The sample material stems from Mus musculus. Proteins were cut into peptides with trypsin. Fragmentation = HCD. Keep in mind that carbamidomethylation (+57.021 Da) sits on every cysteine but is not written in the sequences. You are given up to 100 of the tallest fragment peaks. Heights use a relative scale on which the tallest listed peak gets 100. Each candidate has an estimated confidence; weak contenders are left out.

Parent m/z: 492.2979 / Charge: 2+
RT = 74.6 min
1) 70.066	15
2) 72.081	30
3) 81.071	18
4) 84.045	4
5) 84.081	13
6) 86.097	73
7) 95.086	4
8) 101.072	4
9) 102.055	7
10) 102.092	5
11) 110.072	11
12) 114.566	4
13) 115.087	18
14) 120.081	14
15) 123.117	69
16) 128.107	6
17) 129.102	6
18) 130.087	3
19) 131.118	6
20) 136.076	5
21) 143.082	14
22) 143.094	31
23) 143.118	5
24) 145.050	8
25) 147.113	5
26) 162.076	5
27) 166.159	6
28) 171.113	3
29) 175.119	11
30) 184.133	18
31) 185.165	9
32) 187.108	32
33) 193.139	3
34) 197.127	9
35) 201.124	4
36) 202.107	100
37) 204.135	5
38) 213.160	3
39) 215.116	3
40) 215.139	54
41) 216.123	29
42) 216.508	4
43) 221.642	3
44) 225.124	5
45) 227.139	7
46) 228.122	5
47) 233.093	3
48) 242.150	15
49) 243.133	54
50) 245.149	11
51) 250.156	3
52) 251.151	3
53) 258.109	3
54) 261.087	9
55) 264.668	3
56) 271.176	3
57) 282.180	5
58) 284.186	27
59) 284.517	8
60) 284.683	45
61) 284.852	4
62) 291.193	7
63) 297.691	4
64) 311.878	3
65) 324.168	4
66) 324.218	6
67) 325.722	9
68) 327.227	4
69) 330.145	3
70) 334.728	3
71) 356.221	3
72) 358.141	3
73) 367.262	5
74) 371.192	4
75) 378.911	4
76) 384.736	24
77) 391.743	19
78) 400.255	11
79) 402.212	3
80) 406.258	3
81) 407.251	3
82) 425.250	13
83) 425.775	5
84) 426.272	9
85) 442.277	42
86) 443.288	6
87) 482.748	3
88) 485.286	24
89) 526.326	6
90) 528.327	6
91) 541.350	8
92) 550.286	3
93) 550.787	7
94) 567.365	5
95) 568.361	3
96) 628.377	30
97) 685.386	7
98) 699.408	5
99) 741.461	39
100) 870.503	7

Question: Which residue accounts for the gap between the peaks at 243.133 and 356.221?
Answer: Peak-to-peak difference 113.088; matches leucine or isoleucine (L/I), residue mass 113.084.

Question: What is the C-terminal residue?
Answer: Residue: arginine (R).

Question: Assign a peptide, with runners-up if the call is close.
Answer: LELSVPGIR (99%)

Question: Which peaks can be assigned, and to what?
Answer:
immonium P 70.07
immonium V 72.08
immonium E-18 84.05
immonium L/I 86.10
immonium E 102.06
y1 175.12
a2 215.14
y4(2+) 221.64
b2-18 225.12
b2 243.13
y5(2+) 271.18
b3 356.22
y4-17 425.25
y4 442.28
y5 541.35
y6 628.38
y7 741.46
y8 870.50

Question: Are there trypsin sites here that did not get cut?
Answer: Zero.

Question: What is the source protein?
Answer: Sulfotransferase 1B1 (Sult1b1, Q9QWG7), residues 82 to 90.

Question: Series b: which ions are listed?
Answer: b2 and b3.